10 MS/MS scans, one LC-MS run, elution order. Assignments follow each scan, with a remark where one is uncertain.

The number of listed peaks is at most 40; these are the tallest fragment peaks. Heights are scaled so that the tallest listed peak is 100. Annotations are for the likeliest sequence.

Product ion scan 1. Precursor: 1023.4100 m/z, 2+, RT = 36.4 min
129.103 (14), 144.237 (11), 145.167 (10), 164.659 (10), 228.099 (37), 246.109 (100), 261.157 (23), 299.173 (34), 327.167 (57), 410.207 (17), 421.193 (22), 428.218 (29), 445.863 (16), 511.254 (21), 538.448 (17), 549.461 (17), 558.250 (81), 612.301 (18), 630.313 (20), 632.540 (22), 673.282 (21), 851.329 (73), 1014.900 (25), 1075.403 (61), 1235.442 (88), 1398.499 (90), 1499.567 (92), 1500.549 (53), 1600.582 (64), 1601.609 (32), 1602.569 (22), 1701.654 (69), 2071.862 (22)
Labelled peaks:
mz,ion
129.103,y1-H2O
228.099,b3-H2O
246.109,b3
261.157,y2
327.167,b4-H2O
421.193,y3
428.218,b5-H2O
558.250,y4
630.313,b7-H2O
673.282,y5
851.329,y13++
1014.900,precursor-NH3++
1075.403,y8
1235.442,y9
1398.499,y10
1499.567,y11
1600.582,y12
1701.654,y13
Interpretation: TGSVTTTYC[+57.0215]C[+57.0215]NQDHC[+57.0215]NK (0.99)
Formula: C79H124N26O32S3; Calculated monoisotopic mass: 2044.8037 Da; Mass error: +0.8 ppm; Share of listed intensity explained: 75%; Backbone bonds with an ion: 11 of 16; Observed mass: 2044.805 Da; Stretches of unproven order: T1-S3, C10-Q12, N16-K17

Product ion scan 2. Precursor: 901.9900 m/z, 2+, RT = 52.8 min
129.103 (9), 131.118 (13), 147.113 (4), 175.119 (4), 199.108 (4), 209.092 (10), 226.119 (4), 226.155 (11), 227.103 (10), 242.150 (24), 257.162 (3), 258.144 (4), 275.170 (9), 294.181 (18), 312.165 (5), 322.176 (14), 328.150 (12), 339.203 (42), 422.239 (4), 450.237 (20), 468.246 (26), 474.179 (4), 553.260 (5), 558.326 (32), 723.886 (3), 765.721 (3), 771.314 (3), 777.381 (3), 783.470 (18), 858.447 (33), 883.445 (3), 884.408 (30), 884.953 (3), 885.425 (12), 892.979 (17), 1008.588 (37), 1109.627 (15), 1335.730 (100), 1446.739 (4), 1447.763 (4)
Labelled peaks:
mz,ion
129.103,y1-H2O
147.113,y1
199.108,a2
209.092,b2-H2O
226.119,internal-QP
226.155,internal-PK
227.103,b2
242.150,internal-IQ
257.162,y2-H2O
258.144,y2-NH3
275.170,y2
322.176,b3-H2O
328.150,internal-PET
339.203,internal-PIQ
450.237,b4-H2O
468.246,b4
553.260,internal-PETPQ
558.326,y5
723.886,y13-NH3++
777.381,b7-H2O
783.470,y7
892.979,precursor-H2O++
1008.588,y9
1109.627,y10
1335.730,y12
Interpretation: EPIQPETPQPKPSVQK (0.99)
Formula: C80H131N21O26; Calculated monoisotopic mass: 1801.9574 Da; Mass error: +4.5 ppm; Share of listed intensity explained: 75%; Backbone bonds with an ion: 8 of 15; Observed mass: 1801.965 Da; Stretches of unproven order: E1-P2, I3-Q4, P5-E6, P8-Q9, P10-K11, P12-V14

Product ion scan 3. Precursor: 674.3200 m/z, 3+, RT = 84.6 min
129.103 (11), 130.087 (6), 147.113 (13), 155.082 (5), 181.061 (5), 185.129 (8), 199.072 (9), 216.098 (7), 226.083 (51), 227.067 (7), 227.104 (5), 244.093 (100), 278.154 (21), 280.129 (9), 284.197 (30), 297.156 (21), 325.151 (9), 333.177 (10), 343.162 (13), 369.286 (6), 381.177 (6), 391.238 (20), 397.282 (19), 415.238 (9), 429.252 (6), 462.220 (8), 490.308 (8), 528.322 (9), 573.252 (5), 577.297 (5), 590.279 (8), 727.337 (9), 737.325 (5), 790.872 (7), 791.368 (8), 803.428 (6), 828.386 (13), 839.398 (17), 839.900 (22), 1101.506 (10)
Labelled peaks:
mz,ion
129.103,y1-H2O
130.087,y1-NH3
147.113,y1
155.082,internal-PG
216.098,a2
226.083,b2-H2O
227.067,b2-NH3
227.104,internal-PE
244.093,b2
325.151,b3-H2O
333.177,y3
343.162,b3
381.177,internal-PGPE
462.220,y4
573.252,y5-NH3
577.297,internal-PPGPEV
590.279,y5
727.337,y6
790.872,y14++
791.368,y14++ M+1
828.386,y7
839.398,y15++
839.900,y15++ M+1
1101.506,y9
Interpretation: ENVPPGPEVC[+57.0215]ITHQEGEK via the M+1 peak (0.90)
Formula: C85H134N24O31S; Calculated monoisotopic mass: 2018.9368 Da; Share of listed intensity explained: 65%; Backbone bonds with an ion: 10 of 17; Observed mass: 2019.938 Da (M+1 peak); Stretches of unproven order: E1-N2, P5-V9, C10-I11, G16-E17

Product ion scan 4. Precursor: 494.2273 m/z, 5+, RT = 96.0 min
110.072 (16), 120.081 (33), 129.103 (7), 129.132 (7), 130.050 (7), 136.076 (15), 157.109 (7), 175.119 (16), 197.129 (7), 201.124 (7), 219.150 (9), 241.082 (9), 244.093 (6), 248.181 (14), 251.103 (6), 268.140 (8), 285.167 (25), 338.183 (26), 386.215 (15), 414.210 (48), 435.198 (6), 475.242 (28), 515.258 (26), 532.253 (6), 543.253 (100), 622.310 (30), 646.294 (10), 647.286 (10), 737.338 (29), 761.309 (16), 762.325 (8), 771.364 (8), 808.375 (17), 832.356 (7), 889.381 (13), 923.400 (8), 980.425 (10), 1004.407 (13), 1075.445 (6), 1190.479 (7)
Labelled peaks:
mz,ion
110.072,immonium H
120.081,immonium F
136.076,immonium Y
157.109,y1-H2O
175.119,y1
244.093,internal-AGD
268.140,b2-NH3
285.167,b2
338.183,y2
386.215,a3
414.210,b3
435.198,internal-DYR
475.242,y3
515.258,a4
532.253,internal-DYRP
543.253,b4
622.310,y4
737.338,y5
771.364,b6
808.375,y6
923.400,y7
980.425,y8
Interpretation: RQEEIDYRPDGGAGDADFHYR (0.99)
Formula: C105H151N33O37; Calculated monoisotopic mass: 2466.0949 Da; Mass error: +2.1 ppm; Share of listed intensity explained: 75%; Backbone bonds with an ion: 12 of 20; Observed mass: 2466.100 Da; Stretches of unproven order: R1-Q2, I5-D6, Y7-A13

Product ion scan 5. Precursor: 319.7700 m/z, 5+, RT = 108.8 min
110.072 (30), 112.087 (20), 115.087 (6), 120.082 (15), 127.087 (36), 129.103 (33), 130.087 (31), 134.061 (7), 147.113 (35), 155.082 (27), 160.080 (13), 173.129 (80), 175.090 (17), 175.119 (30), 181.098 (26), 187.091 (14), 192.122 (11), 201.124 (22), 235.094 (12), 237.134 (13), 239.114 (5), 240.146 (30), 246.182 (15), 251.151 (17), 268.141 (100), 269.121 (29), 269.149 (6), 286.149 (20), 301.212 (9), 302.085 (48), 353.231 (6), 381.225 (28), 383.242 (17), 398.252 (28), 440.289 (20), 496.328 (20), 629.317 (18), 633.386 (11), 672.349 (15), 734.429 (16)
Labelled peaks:
mz,ion
110.072,immonium H
112.087,immonium R-NH3
129.103,y1-H2O
130.087,y1-NH3
147.113,y1
192.122,y3++
246.182,y2
268.141,b2-H2O
269.121,b2-NH3
286.149,b2
381.225,b3-H2O
383.242,y3
496.328,y4
633.386,y5
734.429,y6
Interpretation: ERLQ[+0.9840]AMMTHLHVK (0.98)
Formula: C68H115N21O19S2; Calculated monoisotopic mass: 1593.8120 Da; Mass error: +1.0 ppm; Share of listed intensity explained: 44%; Backbone bonds with an ion: 7 of 12; Observed mass: 1593.814 Da; Stretches of unproven order: E1-R2, L3-M7

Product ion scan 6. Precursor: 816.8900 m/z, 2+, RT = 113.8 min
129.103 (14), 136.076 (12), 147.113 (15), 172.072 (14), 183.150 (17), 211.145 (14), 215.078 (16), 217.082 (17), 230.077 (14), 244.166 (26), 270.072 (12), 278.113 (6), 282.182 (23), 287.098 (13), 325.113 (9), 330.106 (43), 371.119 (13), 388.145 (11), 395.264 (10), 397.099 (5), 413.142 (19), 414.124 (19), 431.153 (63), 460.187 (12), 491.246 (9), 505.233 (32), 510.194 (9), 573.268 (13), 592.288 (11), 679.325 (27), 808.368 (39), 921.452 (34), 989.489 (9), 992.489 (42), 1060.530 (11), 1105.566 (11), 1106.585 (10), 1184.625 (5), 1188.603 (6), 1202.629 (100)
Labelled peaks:
mz,ion
129.103,y1-H2O
147.113,y1
183.150,internal-PL-CO
211.145,internal-PL
215.078,b2
217.082,internal-DT
230.077,internal-ND
282.182,internal-PLA
330.106,b3
395.264,internal-PLAL
413.142,b4-H2O
414.124,b4-NH3
431.153,b4
491.246,y4
510.194,b5-H2O
592.288,y5
679.325,y6
808.368,y7
921.452,y8
992.489,y9
1105.566,y10
1184.625,y11-H2O
1202.629,y11
Interpretation: [+43.0058]-GNDTPLALESTNTEK (0.99)
Formula: C66H109N19O29; Calculated monoisotopic mass: 1631.7639 Da; Mass error: +1.0 ppm; Share of listed intensity explained: 73%; Backbone bonds with an ion: 11 of 14; Observed mass: 1631.765 Da; Stretches of unproven order: G1-N2, N12-E14

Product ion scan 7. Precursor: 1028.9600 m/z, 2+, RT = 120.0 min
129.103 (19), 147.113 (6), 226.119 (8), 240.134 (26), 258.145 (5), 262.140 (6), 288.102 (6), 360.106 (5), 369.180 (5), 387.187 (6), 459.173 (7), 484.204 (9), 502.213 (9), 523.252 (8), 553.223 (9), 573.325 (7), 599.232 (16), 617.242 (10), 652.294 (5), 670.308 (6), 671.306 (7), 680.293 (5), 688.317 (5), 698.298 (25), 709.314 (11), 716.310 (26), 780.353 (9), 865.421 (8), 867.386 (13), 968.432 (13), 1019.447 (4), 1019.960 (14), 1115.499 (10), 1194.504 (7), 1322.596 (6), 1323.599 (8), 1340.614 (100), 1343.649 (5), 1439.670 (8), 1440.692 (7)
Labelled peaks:
mz,ion
129.103,y1-H2O
147.113,y1
226.119,internal-PQ
240.134,b2-H2O
258.145,b2
262.140,y2
360.106,internal-EDD
369.180,b3-H2O
387.187,b3
459.173,internal-EDDV
484.204,b4-H2O
502.213,b4
523.252,y4
599.232,b5-H2O
617.242,b5
652.294,y5
688.317,a6
698.298,b6-H2O
709.314,y6
716.310,b6
780.353,y7
867.386,y8
968.432,y9
1019.447,precursor-H2O++
1115.499,y10
1322.596,y12-H2O
1323.599,y12-H2O M+1
1340.614,y12
1439.670,y13
Interpretation: EKEDDVPQFTSAGENFDK via the M+1 peak (0.90)
Formula: C88H130N22O35; Calculated monoisotopic mass: 2054.9069 Da; Share of listed intensity explained: 83%; Backbone bonds with an ion: 14 of 17; Observed mass: 2055.905 Da (M+1 peak); Stretches of unproven order: E1-K2, P7-Q8, N15-F16

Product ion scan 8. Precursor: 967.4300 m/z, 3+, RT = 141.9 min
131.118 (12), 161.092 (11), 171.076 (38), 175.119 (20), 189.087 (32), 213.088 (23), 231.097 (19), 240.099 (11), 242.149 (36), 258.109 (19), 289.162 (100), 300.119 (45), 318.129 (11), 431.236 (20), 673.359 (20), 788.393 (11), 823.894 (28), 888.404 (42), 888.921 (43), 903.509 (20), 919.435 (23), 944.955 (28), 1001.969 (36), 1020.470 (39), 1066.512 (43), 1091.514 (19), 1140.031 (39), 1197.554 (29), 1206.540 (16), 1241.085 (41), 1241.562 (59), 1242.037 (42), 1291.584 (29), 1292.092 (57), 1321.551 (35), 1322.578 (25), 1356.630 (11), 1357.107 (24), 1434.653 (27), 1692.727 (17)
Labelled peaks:
mz,ion
161.092,a2
171.076,b2-H2O
175.119,y1
189.087,b2
213.088,internal-TE-H2O
231.097,internal-TE
289.162,y2
300.119,b3-H2O
318.129,b3
823.894,y15++
888.404,y16++
944.955,y17++
1001.969,y18++
1140.031,y20++
1197.554,y21++
1291.584,y23++
1292.092,y23++ M+1
Interpretation: STETSDFENIESPLNERDSSASVDNR via the M+1 peak (0.90)
Formula: C116H183N35O52; Calculated monoisotopic mass: 2898.2751 Da; Share of listed intensity explained: 49%; Backbone bonds with an ion: 10 of 25; Observed mass: 2899.268 Da (M+1 peak); Stretches of unproven order: S1-T2, T4-S5, F7-E8, S12-D24
Probable co-eluting peptide: LQQELDDATMDLEQQR/2 at m/z 966.96, with b2 242.149, y3 431.236, y5 673.359, y6 788.393, y7 919.435, y9 1091.514, y10 1206.540, y12 1434.653

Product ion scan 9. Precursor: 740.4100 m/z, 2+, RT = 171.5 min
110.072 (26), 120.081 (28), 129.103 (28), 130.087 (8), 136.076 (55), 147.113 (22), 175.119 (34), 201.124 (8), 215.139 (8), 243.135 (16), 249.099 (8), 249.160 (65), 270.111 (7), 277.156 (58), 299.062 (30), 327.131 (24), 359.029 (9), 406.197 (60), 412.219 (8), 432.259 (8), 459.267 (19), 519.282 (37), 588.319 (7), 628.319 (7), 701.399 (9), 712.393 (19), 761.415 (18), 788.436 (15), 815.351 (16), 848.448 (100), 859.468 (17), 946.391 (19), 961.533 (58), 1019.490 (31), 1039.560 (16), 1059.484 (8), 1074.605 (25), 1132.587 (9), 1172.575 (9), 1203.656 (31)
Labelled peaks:
mz,ion
129.103,y1-H2O
130.087,y1-NH3
136.076,immonium Y
147.113,y1
201.124,internal-IS
215.139,internal-LE-CO
243.135,internal-LE
249.160,a2
277.156,b2
406.197,b3
432.259,y3
519.282,b4
761.415,y6
848.448,y7
961.533,y8
1203.656,y10
Interpretation: YLELISSIEERK (0.99)
Formula: C66H110N16O22; Calculated monoisotopic mass: 1478.7981 Da; Mass error: +5.0 ppm; Share of listed intensity explained: 59%; Backbone bonds with an ion: 7 of 11; Observed mass: 1478.805 Da; Stretches of unproven order: Y1-L2, S7-E9, E10-R11

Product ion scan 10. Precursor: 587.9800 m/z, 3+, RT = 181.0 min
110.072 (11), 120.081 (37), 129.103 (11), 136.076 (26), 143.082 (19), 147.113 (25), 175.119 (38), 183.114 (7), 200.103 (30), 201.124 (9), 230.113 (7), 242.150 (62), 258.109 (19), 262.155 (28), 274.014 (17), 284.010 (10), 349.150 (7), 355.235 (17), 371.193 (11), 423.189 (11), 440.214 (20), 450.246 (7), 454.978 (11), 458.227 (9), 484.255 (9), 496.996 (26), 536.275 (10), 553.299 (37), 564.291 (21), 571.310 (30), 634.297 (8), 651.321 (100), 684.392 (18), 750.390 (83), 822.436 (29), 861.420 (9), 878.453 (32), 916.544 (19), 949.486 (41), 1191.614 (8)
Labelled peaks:
mz,ion
120.081,immonium F
175.119,y1
183.114,internal-IS-H2O
200.103,internal-QA
201.124,internal-IS
230.113,a2
242.150,internal-LQ
258.109,b2
349.150,internal-SNF
355.235,internal-LLQ
371.193,b3
440.214,b4-H2O
450.246,y3
458.227,b4
553.299,b5-H2O
564.291,y4
571.310,b5
634.297,y5-NH3
651.321,y5
684.392,b6
750.390,y6
861.420,y7-NH3
878.453,y7
949.486,y8
Interpretation: QEISLLQAQVSNFQR via the M+1 peak (0.50); or QEISLLQ[+0.9840]AQVSNFQR (0.35)
Deamidation and a 13C precursor both add about 1 Da.
Observed mass: 1760.918 Da (M+1 peak)

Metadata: Material from Homo sapiens was analysed. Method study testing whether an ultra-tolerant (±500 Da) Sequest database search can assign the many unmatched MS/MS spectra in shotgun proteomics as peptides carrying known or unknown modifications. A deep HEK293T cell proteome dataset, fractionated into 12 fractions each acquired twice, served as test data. Recorded for this sample: strain: HEK293T; material: cells; method: Q Exactive, data-dependent MS/MS. The protease here was trypsin. Note that fragmentation was by HCD.